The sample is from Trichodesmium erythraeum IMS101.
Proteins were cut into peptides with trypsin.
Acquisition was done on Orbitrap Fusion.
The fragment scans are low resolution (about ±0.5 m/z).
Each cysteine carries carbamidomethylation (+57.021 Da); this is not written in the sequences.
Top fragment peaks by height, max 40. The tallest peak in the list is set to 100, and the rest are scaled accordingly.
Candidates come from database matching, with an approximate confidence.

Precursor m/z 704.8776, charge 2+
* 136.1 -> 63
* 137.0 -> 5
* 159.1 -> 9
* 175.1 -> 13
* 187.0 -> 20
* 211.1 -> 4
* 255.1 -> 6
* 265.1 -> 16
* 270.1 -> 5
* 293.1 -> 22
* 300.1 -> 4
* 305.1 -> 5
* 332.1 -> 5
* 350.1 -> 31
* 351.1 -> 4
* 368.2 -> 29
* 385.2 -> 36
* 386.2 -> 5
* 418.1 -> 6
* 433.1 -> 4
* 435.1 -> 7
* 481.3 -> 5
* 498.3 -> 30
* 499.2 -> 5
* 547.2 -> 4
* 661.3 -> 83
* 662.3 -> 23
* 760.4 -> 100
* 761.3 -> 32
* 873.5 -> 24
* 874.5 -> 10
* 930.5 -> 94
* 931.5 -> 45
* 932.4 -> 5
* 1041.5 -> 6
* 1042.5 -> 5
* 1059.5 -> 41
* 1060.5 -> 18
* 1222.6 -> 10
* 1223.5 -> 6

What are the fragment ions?
760.4 is y6, 930.5 is y8, 661.3 is y5, 136.1 is immonium Y, 931.5 is y8 13C, 1059.5 is y9, 385.2 is y3, 761.3 is y6 13C, 350.1 is b3, 498.3 is y4, 368.2 is y3-NH3, 873.5 is y7, 662.3 is y5 13C, 187.0 is b2, 1060.5 is y9 13C, 175.1 is y1, 1222.6 is y10, 874.5 is y7 13C, 159.1 is a2, 1223.5 is y10 13C, 1041.5 is y9-H2O, 386.2 is y3 13C, 499.2 is y4 13C, 270.1 is y2-H2O, 332.1 is b3-H2O, 481.3 is y4-NH3, 351.1 is b3 13C

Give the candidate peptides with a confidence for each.
#1 GEYEGLVYLPIR (prob. 0.99)

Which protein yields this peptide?
LL-diaminopimelate aminotransferase (dapL, Q10ZC3), residues 152 to 163.

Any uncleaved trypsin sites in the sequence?
No.

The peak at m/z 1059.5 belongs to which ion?
m/z: 1059.5 | Ion: y9 | Description: the last 9 residues (EGLVYLPIR), charge 1+